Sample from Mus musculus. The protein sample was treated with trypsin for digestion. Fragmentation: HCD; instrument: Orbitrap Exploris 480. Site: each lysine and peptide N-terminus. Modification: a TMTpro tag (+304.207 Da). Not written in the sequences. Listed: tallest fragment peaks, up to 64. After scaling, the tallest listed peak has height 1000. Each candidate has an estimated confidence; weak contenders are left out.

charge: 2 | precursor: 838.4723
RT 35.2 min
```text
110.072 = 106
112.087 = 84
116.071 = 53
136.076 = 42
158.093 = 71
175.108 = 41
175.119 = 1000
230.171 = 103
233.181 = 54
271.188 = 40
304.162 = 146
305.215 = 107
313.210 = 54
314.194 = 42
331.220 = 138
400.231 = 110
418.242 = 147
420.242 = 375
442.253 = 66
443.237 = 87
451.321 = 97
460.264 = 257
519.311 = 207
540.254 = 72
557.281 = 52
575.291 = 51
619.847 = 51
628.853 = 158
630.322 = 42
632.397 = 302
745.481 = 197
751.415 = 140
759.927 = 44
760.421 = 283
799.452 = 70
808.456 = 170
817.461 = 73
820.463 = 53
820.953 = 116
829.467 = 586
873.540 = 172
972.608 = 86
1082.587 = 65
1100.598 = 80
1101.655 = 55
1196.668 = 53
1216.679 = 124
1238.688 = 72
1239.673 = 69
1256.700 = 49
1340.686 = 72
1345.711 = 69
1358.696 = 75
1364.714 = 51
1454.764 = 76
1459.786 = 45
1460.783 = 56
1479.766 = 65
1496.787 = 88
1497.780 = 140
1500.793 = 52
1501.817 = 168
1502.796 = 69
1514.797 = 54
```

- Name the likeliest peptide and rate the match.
  DVLLQVEDERR
Assignment confidence: 99%

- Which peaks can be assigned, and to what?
  immonium R-NH3 at 112.087, y1-NH3 at 158.093, y1 at 175.119, intact tag at 305.215, y2-H2O at 313.210, y2-NH3 at 314.194, y2 at 331.220, b1 at 420.242, y3-H2O at 442.253, y3-NH3 at 443.237, y3 at 460.264, b2 at 519.311, y4-H2O at 557.281, y4 at 575.291, y10-H2O²⁺ at 619.847, y10²⁺ at 628.853, b3 at 632.397, b4 at 745.481, b10²⁺ at 751.415, prec-H2O²⁺ at 829.467, b5 at 873.540, b6 at 972.608, b7 at 1101.655, b8 at 1216.679, y10-H2O at 1238.688, y10-NH3 at 1239.673, y10 at 1256.700, b9 at 1345.711, b10 at 1501.817

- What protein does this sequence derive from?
  Myosin-9 (Myh9, Q8VDD5), residues 1846 to 1856.